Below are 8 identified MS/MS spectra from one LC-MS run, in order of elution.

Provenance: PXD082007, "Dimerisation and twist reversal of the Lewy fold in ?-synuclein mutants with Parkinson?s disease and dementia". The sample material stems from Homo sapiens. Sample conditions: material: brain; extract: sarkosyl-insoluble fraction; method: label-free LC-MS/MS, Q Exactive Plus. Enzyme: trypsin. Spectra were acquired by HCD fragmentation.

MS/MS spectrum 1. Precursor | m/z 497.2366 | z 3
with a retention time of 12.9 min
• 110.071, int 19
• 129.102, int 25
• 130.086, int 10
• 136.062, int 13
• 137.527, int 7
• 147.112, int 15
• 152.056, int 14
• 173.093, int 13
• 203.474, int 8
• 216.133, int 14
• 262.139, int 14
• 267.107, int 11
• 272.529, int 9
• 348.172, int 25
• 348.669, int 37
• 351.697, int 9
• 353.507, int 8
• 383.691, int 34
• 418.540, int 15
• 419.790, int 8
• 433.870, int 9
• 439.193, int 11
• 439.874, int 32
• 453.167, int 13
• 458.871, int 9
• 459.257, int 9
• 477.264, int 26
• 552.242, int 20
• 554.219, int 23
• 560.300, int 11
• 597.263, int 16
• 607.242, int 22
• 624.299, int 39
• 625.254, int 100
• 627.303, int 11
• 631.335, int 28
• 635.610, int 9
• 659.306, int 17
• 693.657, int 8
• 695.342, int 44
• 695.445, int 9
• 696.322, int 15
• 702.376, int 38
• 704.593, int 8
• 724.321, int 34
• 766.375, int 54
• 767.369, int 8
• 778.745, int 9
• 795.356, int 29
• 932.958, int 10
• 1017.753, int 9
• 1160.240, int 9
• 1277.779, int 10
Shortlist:
1) ATHEDAVAAM[Oxidation]SKDK (prob. 0.99)
Theoretical neutral mass: 1488.6879 Da
Measured neutral mass: 1488.688 Da
Peaks accounted for:
147.112,y1
262.139,y2
477.264,y4
624.299,y5
695.342,y6
348.172,y6 2+
766.375,y7
383.691,y7 2+
659.306,y12 2+
439.874,y12 3+
173.093,b2
439.193,b4
554.219,b5
625.254,b6
724.321,b7
795.356,b8
129.102,y1-H2O
130.086,y1-NH3
459.257,y4-H2O
560.300,y5-CH4SO
631.335,y6-CH4SO
702.376,y7-CH4SO
627.303,y12-CH4SO 2+
607.242,b6-H2O
597.263,a6
767.369,a8
216.133,internal-SK
267.107,internal-HE
110.071,immonium H

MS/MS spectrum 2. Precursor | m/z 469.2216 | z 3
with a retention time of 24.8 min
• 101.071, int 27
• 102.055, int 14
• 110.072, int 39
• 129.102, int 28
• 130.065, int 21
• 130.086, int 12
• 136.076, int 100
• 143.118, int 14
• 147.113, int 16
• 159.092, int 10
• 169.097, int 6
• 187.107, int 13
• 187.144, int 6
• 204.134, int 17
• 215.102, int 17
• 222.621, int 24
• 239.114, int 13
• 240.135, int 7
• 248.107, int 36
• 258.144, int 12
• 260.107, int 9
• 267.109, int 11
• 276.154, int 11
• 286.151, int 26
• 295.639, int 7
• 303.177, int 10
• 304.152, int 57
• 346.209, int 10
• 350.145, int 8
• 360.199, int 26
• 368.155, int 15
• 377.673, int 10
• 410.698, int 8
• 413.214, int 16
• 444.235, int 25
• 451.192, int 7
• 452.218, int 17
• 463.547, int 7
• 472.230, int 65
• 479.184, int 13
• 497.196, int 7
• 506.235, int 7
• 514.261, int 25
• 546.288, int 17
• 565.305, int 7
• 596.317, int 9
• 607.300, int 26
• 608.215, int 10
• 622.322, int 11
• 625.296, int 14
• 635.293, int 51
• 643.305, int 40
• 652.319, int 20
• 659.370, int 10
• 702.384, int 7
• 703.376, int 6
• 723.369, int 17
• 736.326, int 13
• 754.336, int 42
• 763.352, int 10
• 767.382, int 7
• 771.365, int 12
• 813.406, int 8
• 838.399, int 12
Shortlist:
1) REWYQETHEK (prob. 0.99)
Theoretical neutral mass: 1404.6422 Da
Measured neutral mass: 1404.643 Da
Peaks accounted for:
147.113,y1
276.154,y2
413.214,y3
514.261,y4
643.305,y5
771.365,y6
286.151,b2
472.230,b3
635.293,b4
763.352,b5
129.102,y1-H2O
130.086,y1-NH3
258.144,y2-H2O
625.296,y5-H2O
754.336,y6-NH3
377.673,y6-NH3 2+
444.235,a3
607.300,a4
463.547,parent-NH3 3+
239.114,internal-TH
267.109,internal-HE
350.145,internal-ETH-H2O
368.155,internal-ETH
497.196,internal-ETHE
101.071,immonium Q
102.055,immonium E
110.072,immonium H
136.076,immonium Y
159.092,immonium W

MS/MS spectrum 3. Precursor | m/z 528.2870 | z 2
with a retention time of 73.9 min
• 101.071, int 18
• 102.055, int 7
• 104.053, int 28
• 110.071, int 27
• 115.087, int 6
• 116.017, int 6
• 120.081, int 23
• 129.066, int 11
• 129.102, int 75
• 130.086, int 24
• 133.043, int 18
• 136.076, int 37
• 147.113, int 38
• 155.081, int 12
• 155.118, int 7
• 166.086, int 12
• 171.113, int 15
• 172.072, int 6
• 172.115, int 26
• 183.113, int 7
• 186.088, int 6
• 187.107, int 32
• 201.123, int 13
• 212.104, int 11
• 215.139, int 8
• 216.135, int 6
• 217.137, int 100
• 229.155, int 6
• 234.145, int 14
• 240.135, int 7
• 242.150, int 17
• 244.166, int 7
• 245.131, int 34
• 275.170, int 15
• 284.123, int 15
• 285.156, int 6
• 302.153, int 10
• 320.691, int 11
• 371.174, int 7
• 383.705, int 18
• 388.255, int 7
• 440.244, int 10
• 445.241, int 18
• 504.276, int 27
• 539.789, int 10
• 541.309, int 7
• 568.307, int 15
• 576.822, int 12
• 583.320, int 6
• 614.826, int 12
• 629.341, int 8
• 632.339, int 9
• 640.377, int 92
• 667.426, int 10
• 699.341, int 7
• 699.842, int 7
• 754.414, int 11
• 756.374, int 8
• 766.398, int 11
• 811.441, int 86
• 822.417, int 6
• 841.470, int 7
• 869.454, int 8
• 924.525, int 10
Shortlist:
1) MLGNPSRLPA (prob. 0.99)
Theoretical neutral mass: 1054.5593 Da
Measured neutral mass: 1054.559 Da
Peaks accounted for:
187.107,y2
640.377,y6
320.691,y6 2+
754.414,y7
811.441,y8
924.525,y9
245.131,b2
302.153,b3
756.374,b7
217.137,a2
285.156,internal-LGN
104.053,immonium M

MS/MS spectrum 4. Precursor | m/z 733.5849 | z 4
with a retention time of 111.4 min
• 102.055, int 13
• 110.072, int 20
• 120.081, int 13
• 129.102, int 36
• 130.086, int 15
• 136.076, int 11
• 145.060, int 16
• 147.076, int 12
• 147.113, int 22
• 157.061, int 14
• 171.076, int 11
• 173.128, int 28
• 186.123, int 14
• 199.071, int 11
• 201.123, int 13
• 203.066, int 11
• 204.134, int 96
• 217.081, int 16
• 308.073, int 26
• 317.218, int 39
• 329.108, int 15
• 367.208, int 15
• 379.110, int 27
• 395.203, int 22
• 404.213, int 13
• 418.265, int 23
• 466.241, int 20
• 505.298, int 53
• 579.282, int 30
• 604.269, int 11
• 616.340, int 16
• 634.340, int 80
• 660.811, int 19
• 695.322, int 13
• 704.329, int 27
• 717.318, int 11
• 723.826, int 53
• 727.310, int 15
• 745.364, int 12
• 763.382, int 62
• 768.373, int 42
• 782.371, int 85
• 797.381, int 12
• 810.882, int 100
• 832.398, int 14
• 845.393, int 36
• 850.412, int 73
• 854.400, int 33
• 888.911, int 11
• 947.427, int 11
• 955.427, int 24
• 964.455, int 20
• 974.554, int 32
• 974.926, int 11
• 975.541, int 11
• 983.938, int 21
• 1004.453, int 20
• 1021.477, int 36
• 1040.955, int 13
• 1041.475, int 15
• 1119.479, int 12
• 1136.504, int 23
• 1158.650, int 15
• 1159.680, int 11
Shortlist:
1) SLGHAC[Carbamidomethyl]IRFDYSGVGSSDGNSEESTLGK picked at isotope +1 (prob. 0.99)
Theoretical neutral mass: 2929.3148 Da
Measured neutral mass: 2930.310 Da (M+1 peak)
Peaks accounted for:
147.113,y1
204.134,y2
317.218,y3
418.265,y4
505.298,y5
634.340,y6
763.382,y7
850.412,y8
964.455,y9
1021.477,y10
1136.504,y11
201.123,b2
395.203,b4
466.241,b5
579.282,b10 2+
660.811,b11 2+
704.329,b12 2+
782.371,b14 2+
810.882,b15 2+
854.400,b16 2+
955.427,b18 2+
983.938,b19 2+
1040.955,b20 2+
129.102,y1-H2O
130.086,y1-NH3
186.123,y2-H2O
832.398,y8-H2O
947.427,y9-NH3
1004.453,y10-NH3
1119.479,y11-NH3
695.322,b12-H2O 2+
723.826,b13-H2O 2+
845.393,b16-H2O 2+
888.911,b17-H2O 2+
974.926,b19-H2O 2+
173.128,a2
367.208,a4
145.060,internal-SG
199.071,internal-SE-H2O
203.066,internal-SD
217.081,internal-SE
102.055,immonium E
110.072,immonium H
120.081,immonium F
136.076,immonium Y

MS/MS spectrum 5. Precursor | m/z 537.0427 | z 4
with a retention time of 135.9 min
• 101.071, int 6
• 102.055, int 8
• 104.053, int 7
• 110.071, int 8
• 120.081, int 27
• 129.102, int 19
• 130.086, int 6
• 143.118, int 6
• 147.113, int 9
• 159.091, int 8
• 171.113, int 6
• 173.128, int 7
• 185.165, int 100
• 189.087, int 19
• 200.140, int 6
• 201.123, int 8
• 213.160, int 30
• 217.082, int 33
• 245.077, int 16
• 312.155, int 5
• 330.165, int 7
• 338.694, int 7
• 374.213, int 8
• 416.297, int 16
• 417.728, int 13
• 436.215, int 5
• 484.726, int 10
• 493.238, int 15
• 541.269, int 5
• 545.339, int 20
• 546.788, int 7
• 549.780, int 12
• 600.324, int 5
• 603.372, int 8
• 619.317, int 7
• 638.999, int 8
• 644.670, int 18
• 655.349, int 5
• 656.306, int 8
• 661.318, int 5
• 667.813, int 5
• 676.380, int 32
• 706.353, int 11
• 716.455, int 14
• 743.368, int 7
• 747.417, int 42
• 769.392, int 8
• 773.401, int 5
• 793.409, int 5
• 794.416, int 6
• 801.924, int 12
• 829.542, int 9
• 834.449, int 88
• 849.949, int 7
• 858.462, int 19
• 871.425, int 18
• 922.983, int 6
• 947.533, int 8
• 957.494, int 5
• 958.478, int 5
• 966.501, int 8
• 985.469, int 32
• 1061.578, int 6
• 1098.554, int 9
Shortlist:
1) VLSELGREAQNLSAMEIRK picked at isotope +1 (prob. 0.99)
Theoretical neutral mass: 2143.1419 Da
Measured neutral mass: 2144.142 Da (M+1 peak)
Peaks accounted for:
147.113,y1
416.297,y3
545.339,y4
676.380,y5
338.694,y5 2+
747.417,y6
374.213,y6 2+
834.449,y7
417.728,y7 2+
947.533,y8
1061.578,y9
801.924,y14 2+
858.462,y15 2+
922.983,y16 2+
966.501,y17 2+
644.670,y17 3+
213.160,b2
129.102,y1-H2O
130.086,y1-NH3
200.140,y3-NH3 2+
793.409,y14-NH3 2+
849.949,y15-NH3 2+
957.494,y17-H2O 2+
185.165,a2
143.118,internal-LG-CO
171.113,internal-LG
173.128,internal-LS-CO
189.087,internal-SE-CO
201.123,internal-LS
217.082,internal-SE
312.155,internal-LSE-H2O
330.165,internal-LSE
101.071,immonium Q
102.055,immonium E
104.053,immonium M

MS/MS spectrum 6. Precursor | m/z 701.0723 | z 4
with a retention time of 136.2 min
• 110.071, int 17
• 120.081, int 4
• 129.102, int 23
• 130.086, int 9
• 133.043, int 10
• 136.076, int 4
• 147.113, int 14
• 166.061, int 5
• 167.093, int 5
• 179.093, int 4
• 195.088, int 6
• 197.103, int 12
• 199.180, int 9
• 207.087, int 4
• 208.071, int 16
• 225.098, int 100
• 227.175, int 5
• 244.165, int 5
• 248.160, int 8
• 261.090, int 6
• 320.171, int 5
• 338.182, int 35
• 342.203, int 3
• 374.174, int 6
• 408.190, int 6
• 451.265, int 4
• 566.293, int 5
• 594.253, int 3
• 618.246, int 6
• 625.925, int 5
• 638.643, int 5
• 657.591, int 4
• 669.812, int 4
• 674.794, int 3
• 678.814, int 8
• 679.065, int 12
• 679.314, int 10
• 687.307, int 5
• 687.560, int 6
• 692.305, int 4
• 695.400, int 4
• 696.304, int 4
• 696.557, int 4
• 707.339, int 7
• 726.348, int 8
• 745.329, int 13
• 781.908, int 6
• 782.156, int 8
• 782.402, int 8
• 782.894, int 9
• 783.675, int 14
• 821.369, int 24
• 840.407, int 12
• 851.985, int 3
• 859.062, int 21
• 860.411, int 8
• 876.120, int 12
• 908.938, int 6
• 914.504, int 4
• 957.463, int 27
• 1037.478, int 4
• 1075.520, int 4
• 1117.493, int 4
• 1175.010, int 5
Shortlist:
1) SHLLDC[Carbamidomethyl]C[Carbamidomethyl]PHDILAGTRMDLGEC[Carbamidomethyl]TK picked at isotope +2 (prob. 0.99)
Theoretical neutral mass: 2798.2608 Da
Measured neutral mass: 2800.260 Da (M+2 peak)
Peaks accounted for:
147.113,y1
248.160,y2
408.190,y3
594.253,y5
707.339,y6
669.812,y12 2+
726.348,y13 2+
782.894,y14 2+
840.407,y15 2+
908.938,y16 2+
957.463,y17 2+
638.643,y17 3+
1037.478,y18 2+
1117.493,y19 2+
745.329,y19 3+
1175.010,y20 2+
783.675,y20 3+
821.369,y21 3+
859.062,y22 3+
678.814,y23 4+
225.098,b2
338.182,b3
451.265,b4
566.293,b5
618.246,b10 2+
674.794,b11 2+
129.102,y1-H2O
130.086,y1-NH3
207.087,b2-H2O
320.171,b3-H2O
197.103,a2
199.180,internal-LL-CO
227.175,internal-LL
342.203,internal-LLD
110.071,immonium H
133.043,immonium C(cam)
679.065,y23 4+ isotope
679.314,y23 4+ 2nd isotope

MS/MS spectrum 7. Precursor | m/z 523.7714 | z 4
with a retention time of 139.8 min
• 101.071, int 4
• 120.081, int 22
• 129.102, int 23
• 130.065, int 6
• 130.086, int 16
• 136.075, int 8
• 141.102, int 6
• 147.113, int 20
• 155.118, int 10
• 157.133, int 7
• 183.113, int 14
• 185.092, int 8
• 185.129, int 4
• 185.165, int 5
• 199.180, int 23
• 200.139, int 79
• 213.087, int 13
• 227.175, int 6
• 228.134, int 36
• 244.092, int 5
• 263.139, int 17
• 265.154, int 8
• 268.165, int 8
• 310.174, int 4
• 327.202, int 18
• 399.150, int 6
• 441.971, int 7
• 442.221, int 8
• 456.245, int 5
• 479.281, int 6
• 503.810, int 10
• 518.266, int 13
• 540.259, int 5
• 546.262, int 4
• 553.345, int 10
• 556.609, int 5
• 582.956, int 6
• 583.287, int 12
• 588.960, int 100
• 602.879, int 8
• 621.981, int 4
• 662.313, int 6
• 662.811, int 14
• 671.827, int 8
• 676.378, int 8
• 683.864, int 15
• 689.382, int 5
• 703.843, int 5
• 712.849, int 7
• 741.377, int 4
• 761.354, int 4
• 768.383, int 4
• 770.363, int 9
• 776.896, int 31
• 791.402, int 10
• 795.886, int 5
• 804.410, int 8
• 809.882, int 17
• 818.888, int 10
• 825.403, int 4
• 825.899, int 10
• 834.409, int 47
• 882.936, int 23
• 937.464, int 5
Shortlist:
1) NLVPDADIQRFRNEFEK picked at isotope +1 (prob. 0.90)
Theoretical neutral mass: 2090.0545 Da
Measured neutral mass: 2091.056 Da (M+1 peak)
Peaks accounted for:
147.113,y1
683.864,y10 2+
456.245,y10 3+
741.377,y11 2+
776.896,y12 2+
518.266,y12 3+
834.409,y13 2+
556.609,y13 3+
882.936,y14 2+
588.960,y14 3+
441.971,y14 4+
621.981,y15 3+
228.134,b2
327.202,b3
129.102,y1-H2O
130.086,y1-NH3
768.383,y12-NH3 2+
825.403,y13-H2O 2+
825.899,y13-NH3 2+
310.174,b3-NH3
200.139,a2
185.092,internal-PD-CO
213.087,internal-PD
244.092,internal-NE
399.150,internal-PDAD
101.071,immonium Q
120.081,immonium F
442.221,y14 4+ isotope

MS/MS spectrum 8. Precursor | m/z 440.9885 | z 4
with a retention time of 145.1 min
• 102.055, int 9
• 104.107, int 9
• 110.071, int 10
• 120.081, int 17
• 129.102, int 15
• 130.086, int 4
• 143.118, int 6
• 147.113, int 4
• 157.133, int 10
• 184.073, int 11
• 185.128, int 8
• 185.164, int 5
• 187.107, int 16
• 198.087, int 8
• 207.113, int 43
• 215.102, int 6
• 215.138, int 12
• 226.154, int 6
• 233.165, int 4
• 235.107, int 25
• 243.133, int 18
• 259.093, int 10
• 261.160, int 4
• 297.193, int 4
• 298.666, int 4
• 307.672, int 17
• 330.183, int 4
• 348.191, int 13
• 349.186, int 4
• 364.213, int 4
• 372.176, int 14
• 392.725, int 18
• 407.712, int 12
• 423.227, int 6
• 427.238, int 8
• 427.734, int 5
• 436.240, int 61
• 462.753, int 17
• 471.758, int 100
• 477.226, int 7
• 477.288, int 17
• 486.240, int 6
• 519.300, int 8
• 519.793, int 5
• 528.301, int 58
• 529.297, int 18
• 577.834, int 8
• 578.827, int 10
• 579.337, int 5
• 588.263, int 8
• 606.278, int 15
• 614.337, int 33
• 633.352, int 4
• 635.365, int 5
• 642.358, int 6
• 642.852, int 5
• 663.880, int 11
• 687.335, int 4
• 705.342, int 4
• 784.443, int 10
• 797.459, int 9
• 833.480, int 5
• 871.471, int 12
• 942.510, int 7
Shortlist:
1) SFLEEVLASGLHSRSK picked at isotope +1 (prob. 0.99)
Theoretical neutral mass: 1758.9264 Da
Measured neutral mass: 1759.925 Da (M+1 peak)
Peaks accounted for:
147.113,y1
614.337,y5
307.672,y5 2+
364.213,y6 2+
784.443,y7
392.725,y7 2+
871.471,y8
436.240,y8 2+
942.510,y9
471.758,y9 2+
528.301,y10 2+
577.834,y11 2+
642.358,y12 2+
235.107,b2
348.191,b3
606.278,b5
705.342,b6
129.102,y1-H2O
130.086,y1-NH3
298.666,y5-H2O 2+
427.238,y8-H2O 2+
462.753,y9-H2O 2+
519.300,y10-H2O 2+
633.352,y12-H2O 2+
330.183,b3-H2O
588.263,b5-H2O
687.335,b6-H2O
207.113,a2
157.133,internal-LA-CO
185.128,internal-LA
215.138,internal-LE-CO
233.165,internal-FL-CO
243.133,internal-LE
259.093,internal-EE
261.160,internal-FL
372.176,internal-LEE
102.055,immonium E
110.071,immonium H
120.081,immonium F